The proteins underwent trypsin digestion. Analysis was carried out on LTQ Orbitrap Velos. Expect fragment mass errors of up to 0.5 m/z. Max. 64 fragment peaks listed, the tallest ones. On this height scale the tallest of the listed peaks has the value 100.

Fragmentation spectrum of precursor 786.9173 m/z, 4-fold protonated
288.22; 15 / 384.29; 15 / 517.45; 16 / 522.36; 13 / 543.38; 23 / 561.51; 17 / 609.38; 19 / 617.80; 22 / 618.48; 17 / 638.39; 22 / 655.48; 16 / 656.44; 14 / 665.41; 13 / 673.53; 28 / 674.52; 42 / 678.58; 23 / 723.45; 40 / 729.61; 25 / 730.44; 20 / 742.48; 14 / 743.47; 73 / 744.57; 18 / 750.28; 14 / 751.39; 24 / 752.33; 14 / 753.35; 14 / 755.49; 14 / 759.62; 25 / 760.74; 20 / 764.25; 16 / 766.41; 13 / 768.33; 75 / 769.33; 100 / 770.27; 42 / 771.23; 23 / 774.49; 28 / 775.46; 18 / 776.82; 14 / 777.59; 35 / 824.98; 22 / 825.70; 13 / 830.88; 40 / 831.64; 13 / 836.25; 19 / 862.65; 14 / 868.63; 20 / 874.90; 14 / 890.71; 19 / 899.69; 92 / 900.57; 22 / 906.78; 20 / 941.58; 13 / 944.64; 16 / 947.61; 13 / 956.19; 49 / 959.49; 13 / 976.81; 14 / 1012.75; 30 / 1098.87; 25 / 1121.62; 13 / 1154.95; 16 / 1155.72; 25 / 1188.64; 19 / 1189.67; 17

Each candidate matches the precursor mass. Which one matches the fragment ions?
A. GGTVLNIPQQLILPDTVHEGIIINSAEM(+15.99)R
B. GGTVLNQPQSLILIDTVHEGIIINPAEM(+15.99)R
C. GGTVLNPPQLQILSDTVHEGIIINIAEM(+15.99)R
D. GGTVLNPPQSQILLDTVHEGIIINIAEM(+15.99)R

Answer: A
In terms of matched b and y ions, the counts are 19 for A, 9 for B, 10 for C and 9 for D.

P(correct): 0.99
Explained peaks:
- y4+, 522.36
- y5+ +S, 609.38
- y6+ +N, 723.45
- y7+ +I, 836.25
- y16++, 899.69
- y17++ +L, 956.19
- y18++ +I, 1012.75
- y23+++, 868.63
- b7+, 655.48
- b11+, 1121.62
- b13++ +IL, 674.52
- b21++, 1098.87
- b7-NH3+, 638.39
- b16++ or y22+++, 830.88